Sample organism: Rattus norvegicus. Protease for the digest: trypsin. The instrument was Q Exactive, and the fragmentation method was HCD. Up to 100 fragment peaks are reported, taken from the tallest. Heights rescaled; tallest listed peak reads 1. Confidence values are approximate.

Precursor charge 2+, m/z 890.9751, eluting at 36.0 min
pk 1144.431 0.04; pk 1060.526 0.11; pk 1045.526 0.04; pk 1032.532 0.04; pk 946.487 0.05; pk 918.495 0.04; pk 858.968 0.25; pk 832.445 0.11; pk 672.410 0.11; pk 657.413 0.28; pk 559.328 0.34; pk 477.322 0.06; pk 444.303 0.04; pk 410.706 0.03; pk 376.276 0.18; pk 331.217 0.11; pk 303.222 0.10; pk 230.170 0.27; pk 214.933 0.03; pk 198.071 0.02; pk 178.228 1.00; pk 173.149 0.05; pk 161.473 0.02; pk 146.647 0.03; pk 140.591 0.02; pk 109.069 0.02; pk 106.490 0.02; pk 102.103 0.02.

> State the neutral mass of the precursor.
Multiplying (m/z − 1.00728) by 2 gives a neutral mass of 1779.936 Da.

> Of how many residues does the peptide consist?
Number of residues: 11.

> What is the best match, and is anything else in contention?
(tmt)-TIDLC(cam)NNPM(ox)TK(tmt) (confidence 0.99)

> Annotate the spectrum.
559.33 b3 | 657.41 y4-CH4SO | 230.17 tag ion | 858.97 prec-CH4SO++ | 376.28 y1 | 331.22 b1 | 672.41 b4 | 832.45 b5 | 1060.53 b7 | 303.22 a1 | 477.32 y2 | 946.49 b6 | 1045.53 y7-CH4SO | 1032.53 a7 | 444.30 b2 | 918.50 a6